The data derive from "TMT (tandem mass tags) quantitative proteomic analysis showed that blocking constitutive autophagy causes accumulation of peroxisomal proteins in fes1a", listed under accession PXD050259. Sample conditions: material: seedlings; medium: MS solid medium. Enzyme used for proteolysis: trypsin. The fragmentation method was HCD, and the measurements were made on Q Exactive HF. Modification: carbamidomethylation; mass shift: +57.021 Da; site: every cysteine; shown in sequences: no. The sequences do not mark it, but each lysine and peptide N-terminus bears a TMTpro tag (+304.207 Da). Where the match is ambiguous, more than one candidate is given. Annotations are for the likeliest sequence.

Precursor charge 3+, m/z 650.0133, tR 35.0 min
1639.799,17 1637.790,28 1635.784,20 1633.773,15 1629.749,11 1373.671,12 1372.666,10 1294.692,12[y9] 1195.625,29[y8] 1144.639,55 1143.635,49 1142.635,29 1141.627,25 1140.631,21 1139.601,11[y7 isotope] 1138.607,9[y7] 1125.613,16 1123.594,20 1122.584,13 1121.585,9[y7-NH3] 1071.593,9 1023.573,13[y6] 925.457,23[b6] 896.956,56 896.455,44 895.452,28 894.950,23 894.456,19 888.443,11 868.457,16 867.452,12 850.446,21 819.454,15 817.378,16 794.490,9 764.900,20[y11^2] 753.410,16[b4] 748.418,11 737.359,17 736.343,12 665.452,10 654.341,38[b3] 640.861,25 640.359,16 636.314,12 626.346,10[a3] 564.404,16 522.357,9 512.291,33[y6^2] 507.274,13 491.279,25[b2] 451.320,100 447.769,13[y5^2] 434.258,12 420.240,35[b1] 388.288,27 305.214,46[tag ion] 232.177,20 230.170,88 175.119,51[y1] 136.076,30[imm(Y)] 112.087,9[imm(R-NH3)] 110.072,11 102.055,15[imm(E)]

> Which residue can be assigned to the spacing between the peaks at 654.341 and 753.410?
Delta = 99.069; match: valine (V) (residue mass 99.068).

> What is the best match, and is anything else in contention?
DAYVGDEAQ[Deamidated]SKR
ID confidence: 95%

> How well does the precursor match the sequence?
We calculate m/z 650.0138, so the error is -0.7 ppm.

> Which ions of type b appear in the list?
b1, b2, b3, b4 and b6.